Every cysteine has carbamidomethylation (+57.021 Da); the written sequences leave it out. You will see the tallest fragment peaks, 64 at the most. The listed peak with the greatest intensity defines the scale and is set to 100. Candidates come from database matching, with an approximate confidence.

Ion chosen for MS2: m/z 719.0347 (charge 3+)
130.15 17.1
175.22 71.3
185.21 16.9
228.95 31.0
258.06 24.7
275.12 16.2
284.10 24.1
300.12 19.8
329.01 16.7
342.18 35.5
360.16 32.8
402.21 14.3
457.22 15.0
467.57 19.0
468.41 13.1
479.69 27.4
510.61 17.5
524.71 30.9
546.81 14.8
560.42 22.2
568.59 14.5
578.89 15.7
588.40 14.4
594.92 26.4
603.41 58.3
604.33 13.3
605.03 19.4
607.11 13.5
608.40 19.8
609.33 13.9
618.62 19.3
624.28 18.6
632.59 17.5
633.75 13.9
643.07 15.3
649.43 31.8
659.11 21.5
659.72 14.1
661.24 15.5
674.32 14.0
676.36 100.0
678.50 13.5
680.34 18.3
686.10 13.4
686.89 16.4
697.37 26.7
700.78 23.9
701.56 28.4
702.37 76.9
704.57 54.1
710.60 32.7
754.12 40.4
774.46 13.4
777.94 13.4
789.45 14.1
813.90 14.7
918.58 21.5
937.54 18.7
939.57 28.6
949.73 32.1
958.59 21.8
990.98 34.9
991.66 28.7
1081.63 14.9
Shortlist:
  TRFDEERNPAPIQPLTDR, 90%
Mods: none; Error: +0.2 ppm; Intensity explained: 21%; Cleavages seen: 6 of 17; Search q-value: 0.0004; Precursor neutral mass: 2154.082 Da
Peak assignments: y1 175.22, b2 258.06, b8 2+ 524.71, b5 649.43, b17 3+ 661.24, y13 2+ 754.12, b13 2+ 777.94, y8 939.57, y16 2+ 949.73, b17 2+ 990.98

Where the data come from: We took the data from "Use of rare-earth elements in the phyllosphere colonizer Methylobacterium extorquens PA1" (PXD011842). The sample comes from Methylorubrum extorquens PA1. Conditions of this sample: strain: PA1; material: bacterial cells. Digestion: trypsin. Measured on Orbitrap Fusion (HCD). Fragments were measured at unit resolution, so match them within 0.5 m/z.